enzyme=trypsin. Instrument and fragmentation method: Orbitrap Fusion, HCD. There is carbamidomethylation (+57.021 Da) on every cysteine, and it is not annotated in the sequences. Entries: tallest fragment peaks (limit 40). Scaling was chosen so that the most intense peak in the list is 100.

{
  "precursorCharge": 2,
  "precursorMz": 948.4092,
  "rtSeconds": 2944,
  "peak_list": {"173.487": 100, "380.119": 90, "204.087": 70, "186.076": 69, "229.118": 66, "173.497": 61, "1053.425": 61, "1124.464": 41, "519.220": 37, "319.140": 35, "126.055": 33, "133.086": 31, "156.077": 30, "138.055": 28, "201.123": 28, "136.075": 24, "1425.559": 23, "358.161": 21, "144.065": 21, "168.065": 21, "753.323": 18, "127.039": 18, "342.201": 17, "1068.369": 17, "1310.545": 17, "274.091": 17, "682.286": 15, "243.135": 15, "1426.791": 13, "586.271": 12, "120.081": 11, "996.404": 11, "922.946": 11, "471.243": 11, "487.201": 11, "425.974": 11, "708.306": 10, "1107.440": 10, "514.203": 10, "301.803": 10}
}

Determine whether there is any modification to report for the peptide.
Nope.

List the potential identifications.
1) VELEDWAGNEAYAEYH | high

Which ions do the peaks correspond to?
136.075 imm Y
156.077 y1
201.123 a2
229.118 b2
319.140 y2
342.201 b3
358.161 int. LED
471.243 b4
487.201 int. ELED
519.220 y4
586.271 b5
682.286 y5
753.323 y6
996.404 y8
1053.425 y9
1107.440 y10-NH3
1124.464 y10
1310.545 y11
1425.559 y12

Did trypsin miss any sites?
The peptide contains none.